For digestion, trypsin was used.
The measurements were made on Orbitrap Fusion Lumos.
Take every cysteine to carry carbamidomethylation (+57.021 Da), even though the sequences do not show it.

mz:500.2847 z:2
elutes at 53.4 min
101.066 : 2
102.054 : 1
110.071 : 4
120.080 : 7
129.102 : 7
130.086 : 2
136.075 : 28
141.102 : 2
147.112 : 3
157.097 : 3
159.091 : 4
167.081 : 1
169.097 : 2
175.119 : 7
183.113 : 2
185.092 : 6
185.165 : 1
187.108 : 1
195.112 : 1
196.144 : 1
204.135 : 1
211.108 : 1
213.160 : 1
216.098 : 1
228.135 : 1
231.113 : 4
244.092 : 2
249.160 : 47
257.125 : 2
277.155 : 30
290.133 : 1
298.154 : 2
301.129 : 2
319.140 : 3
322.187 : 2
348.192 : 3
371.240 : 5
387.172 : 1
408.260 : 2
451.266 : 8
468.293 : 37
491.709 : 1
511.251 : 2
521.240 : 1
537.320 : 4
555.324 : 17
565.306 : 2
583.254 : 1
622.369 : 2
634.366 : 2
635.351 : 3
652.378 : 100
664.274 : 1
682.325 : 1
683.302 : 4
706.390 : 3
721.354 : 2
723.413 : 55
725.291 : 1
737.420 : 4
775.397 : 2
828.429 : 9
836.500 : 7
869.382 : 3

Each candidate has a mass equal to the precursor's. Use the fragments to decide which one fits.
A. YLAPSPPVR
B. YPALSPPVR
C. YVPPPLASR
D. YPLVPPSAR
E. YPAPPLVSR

Option A. Per candidate, the matched b and y ions number 9 for A, 5 for B, 3 for C, 2 for D and 2 for E.

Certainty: very high
Matched peaks:
652.378 y6
723.413 y7
249.160 a2
468.293 y4
277.155 b2
136.075 Y immonium
555.324 y5
451.266 y4-NH3
836.500 y8
175.119 y1
185.092 PS internal
371.240 y3
537.320 y5-H2O
157.097 PS-CO internal
635.351 y6-NH3
348.192 b3
706.390 y7-NH3
141.102 AP-CO internal
169.097 AP internal
634.366 y6-H2O
195.112 PP internal
167.081 PS-H2O internal